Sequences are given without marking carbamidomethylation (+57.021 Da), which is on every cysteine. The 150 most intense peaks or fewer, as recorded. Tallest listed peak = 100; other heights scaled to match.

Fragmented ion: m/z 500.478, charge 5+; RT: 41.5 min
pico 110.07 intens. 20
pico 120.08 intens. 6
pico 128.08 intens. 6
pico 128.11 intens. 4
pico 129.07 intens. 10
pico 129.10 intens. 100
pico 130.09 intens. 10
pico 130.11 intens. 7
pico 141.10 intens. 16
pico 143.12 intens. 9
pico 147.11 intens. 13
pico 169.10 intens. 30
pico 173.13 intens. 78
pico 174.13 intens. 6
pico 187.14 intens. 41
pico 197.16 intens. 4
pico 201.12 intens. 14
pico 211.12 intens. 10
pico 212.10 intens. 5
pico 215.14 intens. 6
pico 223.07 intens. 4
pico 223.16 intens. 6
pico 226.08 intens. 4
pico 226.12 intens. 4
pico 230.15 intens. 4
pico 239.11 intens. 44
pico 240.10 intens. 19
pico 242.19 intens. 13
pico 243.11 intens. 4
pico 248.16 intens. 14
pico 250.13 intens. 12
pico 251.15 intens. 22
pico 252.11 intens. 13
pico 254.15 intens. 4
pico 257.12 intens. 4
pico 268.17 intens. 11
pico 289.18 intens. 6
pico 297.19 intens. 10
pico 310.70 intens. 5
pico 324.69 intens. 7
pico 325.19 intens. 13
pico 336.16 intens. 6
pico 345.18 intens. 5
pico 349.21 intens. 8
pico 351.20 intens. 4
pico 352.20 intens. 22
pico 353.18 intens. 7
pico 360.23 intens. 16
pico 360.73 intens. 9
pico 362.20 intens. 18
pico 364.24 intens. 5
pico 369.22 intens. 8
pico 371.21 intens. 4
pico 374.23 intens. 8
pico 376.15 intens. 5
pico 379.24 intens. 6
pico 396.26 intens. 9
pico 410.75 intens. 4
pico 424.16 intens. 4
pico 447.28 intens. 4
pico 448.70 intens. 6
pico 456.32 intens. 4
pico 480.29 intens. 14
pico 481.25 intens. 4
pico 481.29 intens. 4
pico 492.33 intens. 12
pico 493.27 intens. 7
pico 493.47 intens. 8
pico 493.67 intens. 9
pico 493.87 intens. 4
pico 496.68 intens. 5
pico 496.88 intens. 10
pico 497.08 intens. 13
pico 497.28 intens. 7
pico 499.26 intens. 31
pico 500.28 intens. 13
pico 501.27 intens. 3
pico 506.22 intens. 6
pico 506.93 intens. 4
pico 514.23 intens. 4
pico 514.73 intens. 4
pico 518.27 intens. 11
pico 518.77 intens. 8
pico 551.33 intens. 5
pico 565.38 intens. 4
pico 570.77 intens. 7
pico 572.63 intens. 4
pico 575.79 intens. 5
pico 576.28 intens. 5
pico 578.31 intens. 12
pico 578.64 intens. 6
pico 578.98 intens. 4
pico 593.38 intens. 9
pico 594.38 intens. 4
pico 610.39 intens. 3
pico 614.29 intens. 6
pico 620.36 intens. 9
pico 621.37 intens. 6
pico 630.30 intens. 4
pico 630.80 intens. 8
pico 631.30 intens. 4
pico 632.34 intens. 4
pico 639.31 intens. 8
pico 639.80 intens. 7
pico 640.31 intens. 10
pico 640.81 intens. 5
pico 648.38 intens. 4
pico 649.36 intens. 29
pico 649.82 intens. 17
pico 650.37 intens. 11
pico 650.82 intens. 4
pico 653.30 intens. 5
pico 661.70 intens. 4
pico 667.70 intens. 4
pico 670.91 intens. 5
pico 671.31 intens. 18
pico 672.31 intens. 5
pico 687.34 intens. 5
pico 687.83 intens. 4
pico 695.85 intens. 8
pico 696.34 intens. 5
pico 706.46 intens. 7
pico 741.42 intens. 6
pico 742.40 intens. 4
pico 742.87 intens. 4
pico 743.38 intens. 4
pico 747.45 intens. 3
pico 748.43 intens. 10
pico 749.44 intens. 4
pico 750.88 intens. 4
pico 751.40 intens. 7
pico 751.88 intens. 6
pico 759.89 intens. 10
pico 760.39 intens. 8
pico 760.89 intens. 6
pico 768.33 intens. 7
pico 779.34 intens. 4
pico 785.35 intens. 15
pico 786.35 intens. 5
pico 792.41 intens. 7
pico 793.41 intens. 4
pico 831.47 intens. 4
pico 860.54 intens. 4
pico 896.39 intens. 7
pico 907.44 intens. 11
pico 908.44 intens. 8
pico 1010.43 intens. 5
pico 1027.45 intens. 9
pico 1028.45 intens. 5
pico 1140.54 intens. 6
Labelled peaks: y1 +K at 147.11, y2 +T at 248.16, y3 +N at 362.20, y4++ +H at 250.13, y5 +D at 614.29, y6 +G at 671.31, y6++ at 336.16, y7 +N at 785.35, y9 +NQ at 1027.45, y9++ at 514.23, y10 +L at 1140.54, y10++ at 570.77, y11++ +H at 639.31, y12++ +L at 695.85, y13++ +K at 759.89, y13+++ at 506.93, b2 +QQ at 257.12, y1-H2O at 129.10, y1-NH3 at 130.09, y2-H2O at 230.15, y3-NH3 at 345.18, y4-H2O at 481.25, y6-H2O at 653.30, y7-NH3 at 768.33, y8-NH3 at 896.39, y8-NH3++ at 448.70, y9-NH3 at 1010.43, y11-H2O++ at 630.30, y13-H2O++ at 750.88, b2-H2O at 239.11, b2-NH3 at 240.10, b3-H2O at 352.20, b3-NH3 at 353.18, b4-H2O at 480.29, b5-H2O++ at 289.18, b6-H2O at 648.38, b6-NH3 at 649.36, b6-H2O++ at 324.69, b6-NH3++ at 325.19, b7-H2O at 747.45, b7-NH3 at 748.43, b7-H2O++ at 374.23, b12-NH3++ at 670.91, precursor-H2O^5 at 496.68, precursor-NH3^5 at 496.88, precursor^5 at 500.28, internal-PAV at 268.17, internal-KPA at 297.19, internal-LHL at 364.24, internal-KLH at 379.24, internal-KPAV at 396.26, internal-NGDH at 424.16, internal-TIKL at 456.32, internal-IKLH at 492.33, internal-PAVTIK at 610.39, imm H at 110.07, y1-H2O isotope at 130.11, b4-H2O isotope at 481.29, precursor-NH3^5 isotope at 497.08, precursor-NH3^5 2nd isotope at 497.28, y9++ isotope at 514.73, y11-H2O++ isotope at 630.80, y11-H2O++ 2nd isotope at 631.30, b6-NH3 isotope at 650.37, y6 isotope at 672.31, y12++ isotope at 696.34, b7-NH3 isotope at 749.44, y13++ isotope at 760.39, y13++ 2nd isotope at 760.89, y7 isotope at 786.35, y9 isotope at 1028.45
Suggested sequence: QQIKPAVTIKLHLNQNGDHNTK selected as M+1 (prob. 90%)
Modified residues: none; Formula: C108H181N35O33; Explained intensity: 51%; Measured neutral mass: 2497.354 Da (M+1 peak); Order not shown by the fragments: I3-I9, N14-Q15

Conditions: The sample was taken from Homo sapiens. Proteolysis was carried out with trypsin. MS2 fragmentation method: HCD.